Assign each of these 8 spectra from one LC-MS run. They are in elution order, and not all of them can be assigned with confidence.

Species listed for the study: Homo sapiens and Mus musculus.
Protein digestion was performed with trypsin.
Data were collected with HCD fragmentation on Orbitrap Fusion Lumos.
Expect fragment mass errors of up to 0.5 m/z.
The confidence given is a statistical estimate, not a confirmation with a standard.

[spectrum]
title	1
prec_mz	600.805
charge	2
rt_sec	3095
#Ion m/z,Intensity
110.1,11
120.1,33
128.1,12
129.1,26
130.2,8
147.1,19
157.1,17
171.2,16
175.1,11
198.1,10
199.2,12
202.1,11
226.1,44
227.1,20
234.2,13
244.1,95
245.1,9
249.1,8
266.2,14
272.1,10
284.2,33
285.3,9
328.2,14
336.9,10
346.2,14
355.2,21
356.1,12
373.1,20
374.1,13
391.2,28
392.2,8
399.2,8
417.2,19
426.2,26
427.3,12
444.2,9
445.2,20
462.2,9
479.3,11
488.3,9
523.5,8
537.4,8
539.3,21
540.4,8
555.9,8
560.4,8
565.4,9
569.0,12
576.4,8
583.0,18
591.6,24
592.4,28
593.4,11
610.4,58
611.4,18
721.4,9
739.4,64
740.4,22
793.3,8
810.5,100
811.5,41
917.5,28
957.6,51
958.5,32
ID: (+42.01)-SNFAEALAAHK
Chance of being right: 0.60
Peaks accounted for: 110.1 = H immonium; 120.1 = F immonium; 129.1 = y1-H2O; 147.1 = y1; 226.1 = b2-H2O; 244.1 = b2; 266.2 = y2-H2O; 284.2 = y2; 355.2 = y3; 373.1 = b3-H2O; 391.2 = b3; 392.2 = b3 iso1; 426.2 = y4; 444.2 = b4-H2O; 445.2 = b4-NH3; 462.2 = b4; 479.3 = y9 2+; 539.3 = y5; 540.4 = y5 iso1; 610.4 = y6; 611.4 = y6 iso1; 721.4 = y7-H2O; 739.4 = y7; 740.4 = y7 iso1; 810.5 = y8; 811.5 = y8 iso1; 917.5 = b9; 957.6 = y9; 958.5 = y9 iso1

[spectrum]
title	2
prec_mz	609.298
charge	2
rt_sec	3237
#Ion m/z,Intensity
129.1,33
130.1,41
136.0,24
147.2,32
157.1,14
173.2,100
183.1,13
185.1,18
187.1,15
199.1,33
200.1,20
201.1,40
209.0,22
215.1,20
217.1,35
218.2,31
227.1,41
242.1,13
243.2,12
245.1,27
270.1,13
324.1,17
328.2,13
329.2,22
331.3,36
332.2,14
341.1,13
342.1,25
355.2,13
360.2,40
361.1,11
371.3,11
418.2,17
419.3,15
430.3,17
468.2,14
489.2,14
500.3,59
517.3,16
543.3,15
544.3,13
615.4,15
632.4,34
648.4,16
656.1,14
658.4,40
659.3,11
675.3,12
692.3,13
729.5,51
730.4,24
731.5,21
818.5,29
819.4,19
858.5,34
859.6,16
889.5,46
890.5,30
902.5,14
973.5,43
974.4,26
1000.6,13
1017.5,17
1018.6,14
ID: (+42.01)-DSDEADLVLAK
Chance of being right: 0.85
Elemental formula: C51H84N12O22
Explained intensity: 46%
Peaks accounted for: 129.1 = y1-H2O; 130.1 = a1; 147.2 = y1; 201.1 = y2-NH3; 217.1 = a2; 218.2 = y2; 227.1 = b2-H2O; 245.1 = b2; 331.3 = y3; 342.1 = b3-H2O; 360.2 = b3; 361.1 = b3 iso1; 430.3 = y4; 489.2 = b4; 543.3 = y5; 658.4 = y6; 659.3 = y6 iso1; 675.3 = b6; 729.5 = y7; 730.4 = y7 iso1; 858.5 = y8; 859.6 = y8 iso1; 973.5 = y9; 974.4 = y9 iso1; 1000.6 = b9

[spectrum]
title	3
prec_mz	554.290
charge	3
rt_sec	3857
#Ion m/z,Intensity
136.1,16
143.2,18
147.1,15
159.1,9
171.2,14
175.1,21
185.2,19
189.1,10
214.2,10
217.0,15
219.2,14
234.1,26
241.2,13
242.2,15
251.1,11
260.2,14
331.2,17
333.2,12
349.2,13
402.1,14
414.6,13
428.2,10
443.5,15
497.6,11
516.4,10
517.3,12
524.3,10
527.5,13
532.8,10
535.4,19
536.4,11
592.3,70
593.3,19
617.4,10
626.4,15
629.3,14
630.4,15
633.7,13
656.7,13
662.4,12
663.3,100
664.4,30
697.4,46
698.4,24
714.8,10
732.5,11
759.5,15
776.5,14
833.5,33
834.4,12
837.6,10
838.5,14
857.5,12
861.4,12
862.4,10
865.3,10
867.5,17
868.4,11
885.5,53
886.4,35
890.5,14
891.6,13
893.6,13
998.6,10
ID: (+42.01)-KADIGVAMGIAGSDVSK
Chance of being right: 0.80
Peaks accounted for: 143.2 = a1; 147.1 = y1; 171.2 = b1; 214.2 = a2; 234.1 = y2; 242.2 = b2; 333.2 = y3; 349.2 = b7 2+; 443.5 = b9 2+; 517.3 = y5-H2O; 535.4 = b11 2+ or y5; 592.3 = y6; 593.3 = y6 iso1; 626.4 = b6; 663.3 = y7; 664.4 = y7 iso1; 697.4 = b7; 698.4 = b7 iso1; 776.5 = y8; 833.5 = y9; 834.4 = y9 iso1; 867.5 = b9-H2O; 868.4 = b9-H2O iso1; 885.5 = b9; 886.4 = b9 iso1; 998.6 = b10

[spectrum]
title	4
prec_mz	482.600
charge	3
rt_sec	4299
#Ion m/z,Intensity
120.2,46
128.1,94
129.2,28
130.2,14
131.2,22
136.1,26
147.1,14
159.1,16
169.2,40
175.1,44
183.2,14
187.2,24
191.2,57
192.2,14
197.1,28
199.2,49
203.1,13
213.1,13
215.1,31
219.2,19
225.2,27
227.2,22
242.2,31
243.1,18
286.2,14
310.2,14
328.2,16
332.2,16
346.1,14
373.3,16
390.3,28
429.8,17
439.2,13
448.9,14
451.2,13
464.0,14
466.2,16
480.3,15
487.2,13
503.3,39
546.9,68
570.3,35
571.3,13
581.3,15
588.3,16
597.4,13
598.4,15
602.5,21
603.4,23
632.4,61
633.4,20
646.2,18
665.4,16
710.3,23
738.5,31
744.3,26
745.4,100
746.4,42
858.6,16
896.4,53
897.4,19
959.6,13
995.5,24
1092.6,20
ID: (+42.01)-LSDETLLEISKR
Chance of being right: 0.85
Elemental formula: C62H108N16O23
Explained intensity: 37%
Protein: Hexokinase-2 (HK2, P52789)
Peaks accounted for: 128.1 = a1; 175.1 = y1; 215.1 = a2; 225.2 = b2-H2O; 286.2 = y2-NH3; 373.3 = y6 2+; 390.3 = y3; 429.8 = y7 2+; 480.3 = y8 2+; 487.2 = b4; 503.3 = y4; 588.3 = b5; 602.5 = y10 2+; 632.4 = y5; 633.4 = y5 iso1; 745.4 = y6; 746.4 = y6 iso1; 858.6 = y7; 959.6 = y8

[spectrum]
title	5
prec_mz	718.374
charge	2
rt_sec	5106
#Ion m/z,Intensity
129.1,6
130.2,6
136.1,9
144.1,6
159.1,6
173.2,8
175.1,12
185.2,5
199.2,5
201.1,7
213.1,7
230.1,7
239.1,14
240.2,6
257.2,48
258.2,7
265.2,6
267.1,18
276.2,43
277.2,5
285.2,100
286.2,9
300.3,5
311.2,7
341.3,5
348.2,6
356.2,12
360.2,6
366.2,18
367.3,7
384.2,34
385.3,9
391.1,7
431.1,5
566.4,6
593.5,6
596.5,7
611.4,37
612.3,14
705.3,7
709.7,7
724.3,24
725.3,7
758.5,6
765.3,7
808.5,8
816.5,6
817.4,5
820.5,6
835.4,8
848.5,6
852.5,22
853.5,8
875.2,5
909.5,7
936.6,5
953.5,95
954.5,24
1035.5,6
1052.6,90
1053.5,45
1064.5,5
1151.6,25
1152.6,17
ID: (+42.01)-ELVVTQLGYDTR
Chance of being right: 0.40
Peaks accounted for: 136.1 = Y immonium; 144.1 = a1; 175.1 = y1; 257.2 = a2; 267.1 = b2-H2O; 276.2 = y2; 285.2 = b2; 356.2 = a3; 366.2 = b3-H2O; 384.2 = b3; 385.3 = b3 iso1; 391.1 = y3; 566.4 = b5-H2O; 611.4 = y5; 612.3 = y5 iso1; 724.3 = y6; 725.3 = y6 iso1; 808.5 = b7-NH3; 835.4 = y7-NH3; 852.5 = y7; 853.5 = y7 iso1; 936.6 = y8-NH3; 953.5 = y8; 954.5 = y8 iso1; 1035.5 = y9-NH3; 1052.6 = y9; 1053.5 = y9 iso1; 1151.6 = y10; 1152.6 = y10 iso1

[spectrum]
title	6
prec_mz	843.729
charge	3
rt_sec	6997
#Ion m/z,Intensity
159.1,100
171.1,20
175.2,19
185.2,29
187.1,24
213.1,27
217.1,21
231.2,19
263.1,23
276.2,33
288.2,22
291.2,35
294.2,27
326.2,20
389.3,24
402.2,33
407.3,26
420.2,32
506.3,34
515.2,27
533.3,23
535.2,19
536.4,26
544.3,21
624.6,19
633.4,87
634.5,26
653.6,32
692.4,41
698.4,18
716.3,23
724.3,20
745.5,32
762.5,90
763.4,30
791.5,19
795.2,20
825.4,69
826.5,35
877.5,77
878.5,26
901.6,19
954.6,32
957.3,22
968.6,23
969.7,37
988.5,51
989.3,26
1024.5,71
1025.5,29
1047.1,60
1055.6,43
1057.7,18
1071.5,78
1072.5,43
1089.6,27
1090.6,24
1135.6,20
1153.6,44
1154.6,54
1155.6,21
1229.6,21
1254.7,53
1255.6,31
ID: (+42.01)-HNIVFGDYTWTEFDEPFLTR
Chance of being right: 0.40
Peaks accounted for: 159.1 = W immonium; 175.2 = y1; 276.2 = y2; 294.2 = b2; 389.3 = y3; 407.3 = b3; 506.3 = b4; 536.4 = y4; 633.4 = y5; 634.5 = y5 iso1; 692.4 = b6-H2O; 762.5 = y6; 763.4 = y6 iso1; 825.4 = b7; 826.5 = b7 iso1; 877.5 = y7; 878.5 = y7 iso1; 901.6 = y14-H2O 2+; 988.5 = b8; 989.3 = b8 iso1; 1024.5 = y8; 1025.5 = y8 iso1; 1089.6 = b9; 1135.6 = y9-H2O; 1153.6 = y9; 1254.7 = y10; 1255.6 = y10 iso1

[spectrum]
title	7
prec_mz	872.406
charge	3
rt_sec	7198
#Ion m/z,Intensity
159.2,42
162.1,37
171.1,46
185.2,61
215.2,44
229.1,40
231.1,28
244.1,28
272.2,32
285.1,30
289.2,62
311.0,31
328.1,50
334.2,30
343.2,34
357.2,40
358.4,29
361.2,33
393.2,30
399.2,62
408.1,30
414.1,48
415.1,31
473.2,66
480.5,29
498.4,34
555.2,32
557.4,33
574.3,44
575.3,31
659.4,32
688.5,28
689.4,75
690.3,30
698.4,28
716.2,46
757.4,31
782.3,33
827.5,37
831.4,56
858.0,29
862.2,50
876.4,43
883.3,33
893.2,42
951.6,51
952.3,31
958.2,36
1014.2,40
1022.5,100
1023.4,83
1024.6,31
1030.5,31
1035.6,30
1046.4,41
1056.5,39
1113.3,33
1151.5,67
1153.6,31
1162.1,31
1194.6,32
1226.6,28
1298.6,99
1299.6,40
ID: (+42.01)-VKEFGIDPQNM(+15.99)FEFWDWVGGR
Chance of being right: 0.80
Peaks accounted for: 159.2 = W immonium; 289.2 = y3; 399.2 = b3; 574.3 = y5; 659.4 = b11 2+; 688.5 = a6; 689.4 = y6; 690.3 = y6 iso1; 698.4 = b6-H2O; 831.4 = b7; 893.2 = y14 2+; 1022.5 = y8; 1023.4 = y8 iso1; 1035.6 = y17 2+; 1056.5 = b9; 1151.5 = y9; 1298.6 = y10; 1299.6 = y10 iso1

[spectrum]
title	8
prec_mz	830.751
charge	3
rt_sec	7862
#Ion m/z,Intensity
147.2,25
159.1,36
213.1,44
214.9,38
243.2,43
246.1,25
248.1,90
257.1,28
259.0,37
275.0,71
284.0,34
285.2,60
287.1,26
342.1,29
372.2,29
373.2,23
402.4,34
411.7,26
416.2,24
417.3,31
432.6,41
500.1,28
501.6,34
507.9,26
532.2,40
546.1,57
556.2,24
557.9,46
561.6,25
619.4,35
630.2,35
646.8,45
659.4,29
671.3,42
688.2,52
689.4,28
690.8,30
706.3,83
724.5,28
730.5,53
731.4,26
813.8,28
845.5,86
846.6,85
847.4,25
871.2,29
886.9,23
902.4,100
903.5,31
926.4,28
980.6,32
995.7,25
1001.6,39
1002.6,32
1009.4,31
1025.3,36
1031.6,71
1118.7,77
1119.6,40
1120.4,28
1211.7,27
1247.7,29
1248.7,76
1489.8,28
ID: (+42.01)-LFNDSSPVVLEESWDALNAITK
Chance of being right: 0.80
Peaks accounted for: 147.2 = y1; 159.1 = W immonium; 248.1 = y2; 275.0 = a2; 285.2 = b2-H2O; 417.3 = b3; 432.6 = y4; 532.2 = b4; 546.1 = y5; 619.4 = b5; 659.4 = y6; 706.3 = b6; 730.5 = y7; 731.4 = y7 iso1; 845.5 = y8; 902.4 = b8; 903.5 = b8 iso1; 1001.6 = b9; 1031.6 = y9; 1118.7 = y10; 1119.6 = y10 iso1; 1247.7 = y11; 1489.8 = y13